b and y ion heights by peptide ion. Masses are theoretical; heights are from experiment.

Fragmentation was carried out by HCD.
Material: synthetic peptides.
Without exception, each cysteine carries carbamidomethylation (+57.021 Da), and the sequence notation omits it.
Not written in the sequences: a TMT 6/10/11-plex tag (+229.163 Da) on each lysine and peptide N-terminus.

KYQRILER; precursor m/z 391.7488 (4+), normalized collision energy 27
530.330 | 48 (y4+); 489.280 | 35 (y7++); 463.959 | 100 (b7+++); 439.779 | 35 (b3++);
420.945 | 20 (b6+++); 417.246 | 75 (y3+); 407.748 | 5 (y6++); 375.749 | 55 (b2++);
345.555 | 77 (b4+++); 304.162 | 30 (y2+); 294.218 | 20 (b1++); 265.668 | 5 (y4++);
209.126 | 2 (y3++); 175.119 | 50 (y1+)

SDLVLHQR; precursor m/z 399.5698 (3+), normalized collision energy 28
757.466 | 10 (b5+); 652.389 | 6 (y5+); 644.382 | 50 (b4+); 553.320 | 83 (y4+);
545.313 | 100 (b3+); 511.795 | 1 (b7++); 447.766 | 2 (b6++); 440.754 | 1 (y7++);
440.236 | 89 (y3+); 432.229 | 74 (b2+); 383.240 | 7 (y6++); 326.698 | 5 (y5++);
317.202 | 1 (b1+); 303.178 | 26 (y2+); 277.164 | 27 (y4++); 220.622 | 39 (y3++);
175.119 | 13 (y1+)

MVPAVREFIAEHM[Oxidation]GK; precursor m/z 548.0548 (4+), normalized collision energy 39
805.440 | 5 (b12++); 736.910 | 100 (b11++); 727.437 | 2 (b5+); 672.389 | 39 (b10++);
636.870 | 23 (b9++); 628.369 | 10 (b4+); 586.307 | 2 (b13+++); 580.333 | 25 (y3+);
557.332 | 1 (b3+); 537.296 | 20 (b12+++); 506.794 | 6 (b7++); 460.279 | 19 (b2+);
442.273 | 3 (b6++); 433.297 | 79 (y2+); 376.276 | 16 (y1+); 361.211 | 13 (b1+);
359.199 | 10 (y4++); 290.670 | 2 (y3++)

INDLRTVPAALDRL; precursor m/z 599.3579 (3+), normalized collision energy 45
955.557 | 9 (y9+); 854.509 | 4 (y8+); 755.441 | 32 (y7+); 754.935 | 4 (b12++);
685.408 | 6 (b4+); 658.388 | 11 (y6+); 640.880 | 4 (b10++); 612.875 | 11 (y11++);
605.361 | 9 (b9++); 587.351 | 6 (y5+); 572.324 | 100 (b3+); 556.333 | 34 (y10++);
521.316 | 4 (b7++); 457.297 | 19 (b2+); 421.258 | 6 (b5++); 403.230 | 4 (y3+);
343.254 | 30 (b1+); 288.203 | 43 (y2+)

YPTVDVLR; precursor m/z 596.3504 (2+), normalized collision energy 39
1017.582 | 5 (b7+); 904.498 | 11 (b6+); 805.429 | 49 (b5+); 799.467 | 47 (y7+);
702.414 | 3 (y6+); 690.402 | 4 (b4+); 601.367 | 3 (y5+); 591.334 | 9 (b3+);
502.298 | 4 (y4+); 490.286 | 2 (b2+); 400.237 | 2 (y7++); 393.234 | 78 (b1+);
387.271 | 100 (y3+); 288.203 | 7 (y2+); 175.119 | 93 (y1+)

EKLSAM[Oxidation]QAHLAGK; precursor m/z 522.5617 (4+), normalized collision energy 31
754.477 | 13 (y5+); 735.911 | 9 (b9++); 667.381 | 48 (b8++); 631.863 | 26 (b7++);
617.418 | 52 (y4+); 567.833 | 13 (b6++); 552.317 | 13 (b11+++); 528.638 | 17 (b10+++);
504.334 | 100 (y3+); 494.316 | 13 (b5++); 490.943 | 52 (b9+++); 433.297 | 39 (y2+);
377.742 | 13 (y5++); 376.276 | 13 (y1+)

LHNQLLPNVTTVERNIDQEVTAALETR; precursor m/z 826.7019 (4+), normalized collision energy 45
1459.739 | 3 (y13+); 1345.696 | 3 (y12+); 1232.612 | 6 (y11+); 1178.609 | 10 (y21++);
1130.082 | 1 (y20++); 1117.585 | 19 (y10+); 1073.061 | 2 (y19++); 1023.527 | 5 (y18++);
989.526 | 5 (y9+); 973.003 | 2 (y17++); 948.583 | 8 (b6+); 922.479 | 3 (y16++);
860.484 | 9 (y8+); 835.499 | 18 (b5+); 808.424 | 3 (y14++); 761.415 | 12 (y7+);
722.415 | 31 (b4+); 660.367 | 7 (y6+); 594.356 | 40 (b3+); 589.330 | 7 (y5+);
518.293 | 4 (y4+); 480.313 | 40 (b2+); 474.795 | 1 (b6++); 418.253 | 11 (b5++);
405.209 | 3 (y3+); 361.711 | 100 (b4++); 343.254 | 24 (b1+); 297.682 | 51 (b3++);
276.167 | 27 (y2+); 240.660 | 14 (b2++); 175.119 | 21 (y1+)

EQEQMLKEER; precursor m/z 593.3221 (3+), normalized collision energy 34
1034.587 | 1 (y6+); 988.497 | 4 (b6+); 903.546 | 1 (y5+); 875.413 | 10 (b5+);
802.424 | 64 (b9++); 790.462 | 2 (y4+); 744.373 | 14 (b4+); 737.902 | 100 (b8++);
710.377 | 20 (y9++); 673.381 | 28 (b7++); 646.348 | 6 (y8++); 616.314 | 19 (b3+);
581.826 | 25 (y7++); 517.797 | 4 (y6++); 487.271 | 9 (b2+); 452.277 | 4 (y5++);
433.204 | 2 (y3+); 395.735 | 1 (y4++); 359.213 | 12 (b1+); 304.162 | 56 (y2+);
175.119 | 37 (y1+)

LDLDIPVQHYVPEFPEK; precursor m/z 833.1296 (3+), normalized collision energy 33
1374.725 | 2 (y9+); 1260.715 | 1 (b9+); 1237.667 | 7 (y8+); 1123.656 | 31 (b8+);
1074.603 | 18 (y7+); 995.597 | 13 (b7+); 975.535 | 100 (y6+); 948.509 | 1 (b14++);
906.498 | 3 (y13++); 896.529 | 3 (b6+); 878.482 | 4 (y5+); 874.975 | 2 (b13++);
849.956 | 2 (y12++); 799.476 | 43 (b5+); 761.927 | 40 (b11++); 749.440 | 17 (y4+);
712.393 | 57 (b10++); 687.866 | 4 (y9++); 686.392 | 31 (b4+); 630.861 | 68 (b9++);
602.371 | 38 (y3+); 571.365 | 2 (b3+); 537.805 | 1 (y7++); 505.318 | 1 (y2+);
488.271 | 4 (y6++); 458.281 | 6 (b2+); 376.276 | 11 (y1+); 375.223 | 1 (y4++);
343.254 | 2 (b1+)

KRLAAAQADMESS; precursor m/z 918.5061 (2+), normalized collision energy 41
1383.847 | 8 (b9+); 1069.725 | 3 (b6+); 822.469 | 7 (b11++); 757.948 | 4 (b10++);
743.529 | 3 (b2+); 692.427 | 100 (b9++); 634.914 | 7 (b8++); 599.395 | 21 (b7++);
587.428 | 5 (b1+); 535.366 | 13 (b6++); 193.082 | 5 (y2+); 106.050 | 5 (y1+)

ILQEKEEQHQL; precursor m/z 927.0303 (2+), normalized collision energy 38
1510.806 | 16 (y10+); 1456.841 | 29 (b8+); 1328.783 | 21 (b7+); 1269.664 | 13 (y8+);
1140.621 | 12 (y7+); 861.483 | 64 (b10++); 797.454 | 100 (b9++); 755.907 | 10 (y10++);
728.924 | 88 (b8++); 713.440 | 22 (b4+); 664.895 | 57 (b7++); 600.374 | 13 (b6++);
584.397 | 22 (b3+); 456.338 | 40 (b2+); 397.219 | 27 (y3+); 343.254 | 85 (b1+)

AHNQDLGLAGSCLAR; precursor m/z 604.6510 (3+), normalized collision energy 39
1132.578 | 6 (y11+); 1017.551 | 12 (y10+); 965.500 | 7 (b7+); 908.479 | 4 (b6+);
904.467 | 39 (y9+); 847.445 | 13 (y8+); 795.395 | 10 (b5+); 734.361 | 44 (y7+);
680.368 | 7 (b4+); 663.324 | 29 (y6+); 606.303 | 8 (y5+); 552.309 | 19 (b3+);
483.254 | 40 (b7++); 454.743 | 6 (b6++); 438.266 | 38 (b2+); 398.201 | 100 (b5++);
340.688 | 28 (b4++); 301.207 | 14 (b1+); 276.658 | 21 (b3++); 246.156 | 4 (y2+);
219.637 | 8 (b2++); 175.119 | 12 (y1+)

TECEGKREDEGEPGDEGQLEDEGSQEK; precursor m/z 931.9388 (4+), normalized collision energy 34
1563.784 | 5 (b9+); 1410.138 | 7 (b21++); 1352.624 | 6 (b20++); 1288.103 | 8 (b19++);
1263.627 | 22 (y9+); 1231.561 | 55 (b18++); 1167.531 | 35 (b17++); 1150.542 | 52 (y8+);
1138.996 | 18 (y19++); 1074.499 | 74 (b15++); 1031.459 | 6 (b24+++); 1021.500 | 66 (y7+);
1016.986 | 9 (b14++); 1002.449 | 11 (b23+++); 988.450 | 4 (y16++); 983.442 | 17 (b22+++);
940.427 | 89 (b21+++); 939.949 | 68 (b12++); 906.473 | 41 (y6+); 902.085 | 25 (b20+++);
875.428 | 7 (b11++); 859.071 | 22 (b19+++); 846.917 | 14 (b10++); 821.376 | 97 (b18+++);
782.396 | 57 (b9++); 778.690 | 25 (b17+++); 777.430 | 100 (y5+); 759.683 | 24 (b16+++);
749.334 | 10 (b4+); 724.882 | 5 (b8++); 720.409 | 43 (y4+); 716.669 | 92 (b15+++);
660.361 | 4 (b7++); 659.319 | 4 (b13+++); 633.377 | 41 (y3+); 626.968 | 27 (b12+++);
620.291 | 4 (b3+); 583.954 | 4 (b11+++); 564.947 | 8 (b10+++); 521.933 | 23 (b9+++);
505.318 | 67 (y2+); 483.590 | 2 (b8+++); 460.260 | 6 (b2+); 376.276 | 82 (y1+);
331.218 | 5 (b1+); 317.192 | 2 (y3++)